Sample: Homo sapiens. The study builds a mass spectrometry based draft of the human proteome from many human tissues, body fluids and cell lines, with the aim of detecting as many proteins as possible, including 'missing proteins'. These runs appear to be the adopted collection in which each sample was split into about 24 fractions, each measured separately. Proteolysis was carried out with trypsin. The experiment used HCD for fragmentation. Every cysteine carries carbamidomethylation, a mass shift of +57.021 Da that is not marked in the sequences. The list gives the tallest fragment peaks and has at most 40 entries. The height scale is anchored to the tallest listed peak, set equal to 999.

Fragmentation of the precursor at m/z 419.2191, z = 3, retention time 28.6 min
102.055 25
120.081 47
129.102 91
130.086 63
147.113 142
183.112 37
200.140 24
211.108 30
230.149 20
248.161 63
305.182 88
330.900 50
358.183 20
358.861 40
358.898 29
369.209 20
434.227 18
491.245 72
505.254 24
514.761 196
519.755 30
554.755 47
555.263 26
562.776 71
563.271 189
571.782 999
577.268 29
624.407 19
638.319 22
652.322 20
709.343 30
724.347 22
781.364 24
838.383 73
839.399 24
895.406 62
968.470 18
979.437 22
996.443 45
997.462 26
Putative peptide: INSRFFGEGTK, confident, 99%
Modifications: none; Chemical formula: C56H86N16O17; Precursor error: -0.2 ppm; Share of listed intensity explained: 76%; Bonds covered: 8 of 10; Protein's organism: Homo sapiens; Stretches of unproven order: S3-F5
Annotated peaks: y(10)(2+) = 571.782, y(9)(2+) = 514.761, y(10)-NH3(2+) = 563.271, y(1) = 147.113, y(1)-H2O = 129.102, y(3) = 305.182, y(5) = 491.245, y(10)-H2O(2+) = 562.776, y(1)-NH3 = 130.086, y(2) = 248.161, immonium F = 120.081, b(2)-NH3 = 211.108, immonium E = 102.055, a(2) = 200.140, internal-NSRF = 505.254, y(6) = 638.319, internal-NSR = 358.183, y(2)-H2O = 230.149, y(4) = 434.227